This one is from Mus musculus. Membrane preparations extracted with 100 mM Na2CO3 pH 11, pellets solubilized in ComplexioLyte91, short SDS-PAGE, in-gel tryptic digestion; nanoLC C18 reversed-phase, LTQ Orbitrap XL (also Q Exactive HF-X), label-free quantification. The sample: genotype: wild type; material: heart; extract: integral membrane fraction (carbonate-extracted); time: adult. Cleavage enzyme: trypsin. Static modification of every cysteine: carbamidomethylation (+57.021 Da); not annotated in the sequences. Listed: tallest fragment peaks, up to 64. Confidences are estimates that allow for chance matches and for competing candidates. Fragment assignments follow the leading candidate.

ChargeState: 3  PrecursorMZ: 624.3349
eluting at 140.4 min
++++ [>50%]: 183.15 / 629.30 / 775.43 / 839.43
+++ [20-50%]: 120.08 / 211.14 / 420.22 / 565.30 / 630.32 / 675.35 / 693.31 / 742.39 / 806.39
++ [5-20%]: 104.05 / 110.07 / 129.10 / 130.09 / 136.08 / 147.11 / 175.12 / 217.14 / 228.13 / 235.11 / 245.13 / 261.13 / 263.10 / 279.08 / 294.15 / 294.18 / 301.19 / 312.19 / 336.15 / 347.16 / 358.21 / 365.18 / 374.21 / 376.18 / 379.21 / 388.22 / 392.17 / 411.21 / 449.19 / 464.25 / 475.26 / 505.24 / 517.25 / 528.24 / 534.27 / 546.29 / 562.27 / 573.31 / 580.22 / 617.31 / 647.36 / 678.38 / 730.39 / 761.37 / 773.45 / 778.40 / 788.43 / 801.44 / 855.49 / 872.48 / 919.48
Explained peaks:
839.43	y7
775.43	y7-CH4SO
629.30	y5
183.15	int. LP-CO
806.39	b7
420.22	y7^2+
693.31	b6
742.39	y6
565.30	y5-CH4SO
211.14	int. LP
675.35	y12-NH3^2+
129.10	y1-H2O
528.24	y4
365.18	y3
546.29	int. PLTYA
678.38	y6-CH4SO
294.15	y2
217.14	a2
235.11	int. YA
919.48	b8
778.40	a7
449.19	int. LM[Oxidation]MG
312.19	int. PLT
464.25	y4-CH4SO
388.22	y7-CH4SO^2+
411.21	y7-H2O^2+
245.13	b2
301.19	y3-CH4SO
505.24	b4
147.11	y1
104.05	M immonium
358.21	b3
136.08	Y immonium
336.15	int. TYA
294.18	int. PLT-H2O
261.13	int. LM[Oxidation]
279.08	int. M[Oxidation]M
374.21	int. LLM[Oxidation]
392.17	int. LM[Oxidation]M
130.09	y1-NH3
Likeliest peptide: MLLM[Oxidation]MGLLLPLTYAM[Oxidation]K - 0.45; or M[Oxidation]LLMMGLLLPLTYAM[Oxidation]K - 0.40; or MLLMM[Oxidation]GLLLPLTYAM[Oxidation]K - 0.10
These differ only in where the modification sits.
Protein: Cytochrome c1, heme protein, mitochondrial (Cyc1, Q9D0M3)
Location: 292-307
Taxon: Mus musculus